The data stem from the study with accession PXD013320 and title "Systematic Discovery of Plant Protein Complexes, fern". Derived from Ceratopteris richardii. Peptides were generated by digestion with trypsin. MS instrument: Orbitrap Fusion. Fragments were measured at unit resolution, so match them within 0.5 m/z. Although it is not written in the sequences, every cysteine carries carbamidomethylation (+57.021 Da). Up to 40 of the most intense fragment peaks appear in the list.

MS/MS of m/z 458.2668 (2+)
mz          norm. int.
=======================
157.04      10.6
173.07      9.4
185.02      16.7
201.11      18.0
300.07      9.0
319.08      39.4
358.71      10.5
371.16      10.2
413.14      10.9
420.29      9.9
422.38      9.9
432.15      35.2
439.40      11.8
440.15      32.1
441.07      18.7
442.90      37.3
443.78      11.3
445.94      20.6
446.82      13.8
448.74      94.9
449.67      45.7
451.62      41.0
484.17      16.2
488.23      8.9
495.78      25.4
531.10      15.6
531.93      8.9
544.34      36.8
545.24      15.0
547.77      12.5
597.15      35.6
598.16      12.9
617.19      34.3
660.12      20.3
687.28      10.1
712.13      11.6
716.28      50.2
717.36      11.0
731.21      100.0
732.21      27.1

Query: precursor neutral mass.
Neutral mass = 2 × (m/z − 1.00728) = 914.519 Da.

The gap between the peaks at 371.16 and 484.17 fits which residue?
The gap amounts to 113.01; the matching residue is leucine or isoleucine (L/I) at residue mass 113.08.

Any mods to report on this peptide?
No, none.

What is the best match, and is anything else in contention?
AIADILGSR (near certain)

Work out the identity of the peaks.
- 319.08: y_3
- 432.15: y_4
- 545.24: y_5
- 731.21: y_7
- 185.02: b_2
- 371.16: b_4
- 484.17: b_5
- 597.15: b_6
- 157.04: a_2 or y_1-H2O
- 598.16: b_6 iso1
- 732.21: y_7 iso1

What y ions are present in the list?
y3, y4, y5 and y7.

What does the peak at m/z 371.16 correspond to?
That peak, m/z 371.16, is b_4: the first 4 residues (AIAD), charge 1+.